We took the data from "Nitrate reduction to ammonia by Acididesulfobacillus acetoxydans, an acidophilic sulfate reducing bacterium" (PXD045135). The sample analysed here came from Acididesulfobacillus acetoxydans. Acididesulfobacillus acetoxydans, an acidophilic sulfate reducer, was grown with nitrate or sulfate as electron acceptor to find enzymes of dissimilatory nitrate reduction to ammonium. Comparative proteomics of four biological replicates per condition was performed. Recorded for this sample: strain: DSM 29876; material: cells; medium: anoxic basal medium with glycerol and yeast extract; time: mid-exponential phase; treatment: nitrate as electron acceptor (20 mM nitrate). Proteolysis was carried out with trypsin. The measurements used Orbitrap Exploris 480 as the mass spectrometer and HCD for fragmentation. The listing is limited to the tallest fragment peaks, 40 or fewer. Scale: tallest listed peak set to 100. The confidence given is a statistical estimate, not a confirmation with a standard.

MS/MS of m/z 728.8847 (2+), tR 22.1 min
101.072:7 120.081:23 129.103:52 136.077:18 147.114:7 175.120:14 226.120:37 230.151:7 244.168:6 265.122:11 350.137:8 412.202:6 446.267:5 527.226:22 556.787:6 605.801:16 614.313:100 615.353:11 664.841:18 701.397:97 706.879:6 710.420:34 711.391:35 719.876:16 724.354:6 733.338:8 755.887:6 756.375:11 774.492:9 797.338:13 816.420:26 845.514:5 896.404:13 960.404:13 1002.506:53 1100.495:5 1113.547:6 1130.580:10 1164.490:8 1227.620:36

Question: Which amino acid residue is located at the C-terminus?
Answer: R, that is, arginine.

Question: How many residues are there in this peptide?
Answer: It has 13 residues.

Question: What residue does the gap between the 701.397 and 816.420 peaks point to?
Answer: The gap comes to 115.023. The residue that fits is aspartate (D), residue mass 115.027.

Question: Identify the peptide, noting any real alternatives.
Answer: KTPQWDPSALTGR
Confidence: high, 99%
Close rivals: none

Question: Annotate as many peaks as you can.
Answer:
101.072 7 Imm-Q
120.081 23 unassigned
129.103 52 unassigned
136.077 18 unassigned
147.114 7 unassigned
175.120 14 y1
226.120 37 PQ internal
230.151 7 b2
244.168 6 unassigned
265.122 11 unassigned
350.137 8 unassigned
412.202 6 PQW internal
446.267 5 y4
527.226 22 PQWD internal
556.787 6 y10-H2O(2+)
605.801 16 y11-NH3(2+)
614.313 100 y11(2+)
615.353 11 unassigned
664.841 18 y12(2+)
701.397 97 y7
706.879 6 unassigned
710.420 34 unassigned
711.391 35 unassigned
719.876 16 parent-H2O(2+)
724.354 6 unassigned
733.338 8 unassigned
755.887 6 unassigned
756.375 11 b6
774.492 9 unassigned
797.338 13 unassigned
816.420 26 y8
845.514 5 unassigned
896.404 13 unassigned
960.404 13 unassigned
1002.506 53 y9
1100.495 5 unassigned
1113.547 6 y10-NH3
1130.580 10 y10
1164.490 8 unassigned
1227.620 36 y11

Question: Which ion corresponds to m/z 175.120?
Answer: mz=175.120; ion=y1; description=the last residue (R), charge 1+